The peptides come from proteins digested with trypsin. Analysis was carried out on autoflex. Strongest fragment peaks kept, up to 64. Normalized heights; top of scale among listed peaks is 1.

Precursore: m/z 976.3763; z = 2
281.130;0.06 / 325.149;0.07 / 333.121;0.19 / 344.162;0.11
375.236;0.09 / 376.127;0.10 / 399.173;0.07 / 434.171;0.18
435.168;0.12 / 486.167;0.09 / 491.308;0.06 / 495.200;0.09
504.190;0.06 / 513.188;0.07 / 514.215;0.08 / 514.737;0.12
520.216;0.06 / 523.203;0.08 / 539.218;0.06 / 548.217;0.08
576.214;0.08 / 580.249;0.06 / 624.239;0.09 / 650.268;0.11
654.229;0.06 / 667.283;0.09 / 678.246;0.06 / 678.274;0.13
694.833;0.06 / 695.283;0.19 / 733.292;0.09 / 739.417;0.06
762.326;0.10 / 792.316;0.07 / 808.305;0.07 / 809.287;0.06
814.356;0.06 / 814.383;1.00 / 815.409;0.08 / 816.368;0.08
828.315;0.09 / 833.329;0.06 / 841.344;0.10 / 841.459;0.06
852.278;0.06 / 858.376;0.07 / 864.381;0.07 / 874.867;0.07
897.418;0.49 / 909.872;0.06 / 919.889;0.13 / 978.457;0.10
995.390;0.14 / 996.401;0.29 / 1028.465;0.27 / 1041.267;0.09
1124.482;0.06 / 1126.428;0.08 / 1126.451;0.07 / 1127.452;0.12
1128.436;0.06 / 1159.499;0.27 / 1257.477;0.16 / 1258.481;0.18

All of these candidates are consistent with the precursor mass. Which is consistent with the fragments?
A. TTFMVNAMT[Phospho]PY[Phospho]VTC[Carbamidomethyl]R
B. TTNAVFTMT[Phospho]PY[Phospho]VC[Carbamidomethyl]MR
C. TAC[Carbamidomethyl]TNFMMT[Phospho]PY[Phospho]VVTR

Select C (TAC[Carbamidomethyl]TNFMMT[Phospho]PY[Phospho]VVTR). Matched ions (b and y): 0 for A, 0 for B and 9 for C.

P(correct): 95%
Annotated peaks: 375.236 y3 | 814.383 y6 | 995.390 y7 | 1126.451 y8 | 1257.477 y9 | 333.121 b3 | 434.171 b4 | 548.217 b5 | 695.283 b6 | 897.418 y7-H3PO4 | 1028.465 y8-H3PO4 | 514.737 y8-H3PO4^2+ | 1159.499 y9-H3PO4 | 580.249 y9-H3PO4^2+ | 841.344 y13-H3PO4^2+ | 678.246 b6-NH3 | 808.305 b7-H2O | 809.287 b7-NH3 | 520.216 a5 | 376.127 int(C[Carbamidomethyl]TN) | 1258.481 y9 iso1